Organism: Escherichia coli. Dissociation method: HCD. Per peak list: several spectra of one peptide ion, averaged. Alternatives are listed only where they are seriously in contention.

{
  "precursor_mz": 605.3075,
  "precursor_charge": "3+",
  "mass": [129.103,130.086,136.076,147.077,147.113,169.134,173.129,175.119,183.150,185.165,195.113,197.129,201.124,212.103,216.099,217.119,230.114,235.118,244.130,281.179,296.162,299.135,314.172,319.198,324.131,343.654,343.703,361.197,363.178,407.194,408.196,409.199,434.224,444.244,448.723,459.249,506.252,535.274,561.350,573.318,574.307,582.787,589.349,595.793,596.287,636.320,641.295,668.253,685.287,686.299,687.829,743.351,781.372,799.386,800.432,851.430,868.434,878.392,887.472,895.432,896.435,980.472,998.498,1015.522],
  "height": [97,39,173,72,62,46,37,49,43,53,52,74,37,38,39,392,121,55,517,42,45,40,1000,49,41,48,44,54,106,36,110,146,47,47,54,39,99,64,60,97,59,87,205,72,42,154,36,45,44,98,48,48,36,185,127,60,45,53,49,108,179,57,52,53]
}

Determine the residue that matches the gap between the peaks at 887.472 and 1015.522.
The separation is 128.050, consistent with glutamine (Q) at residue mass 128.059.

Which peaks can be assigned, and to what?
y1 +K (147.11), y3 +AT (319.20), y4 +D (434.22), y5 +T (535.27), y6 +T (636.32), y7 +Y (799.39), b5 (589.35), b6²⁺ +P (343.70), b7 +N (800.43), b8 +S (887.47), b8²⁺ (444.24), b9 +Q (1015.52), y1-H2O (129.10), y1-NH3 (130.09), y7-H2O (781.37), y12-NH3²⁺ (686.30), b9-NH3 (998.50), a2 (185.17), a5 (561.35), int PNS (299.14), imm Y (136.08)

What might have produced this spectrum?
LVRGYPNSQYTTDATK
Match confidence: 0.99

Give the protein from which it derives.
Outer membrane protein assembly factor BamD (bamD, P0AC02), residues 150 to 165.

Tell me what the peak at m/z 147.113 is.
Peak at m/z 147.113, assigned y1: the last residue (K), charge 1+.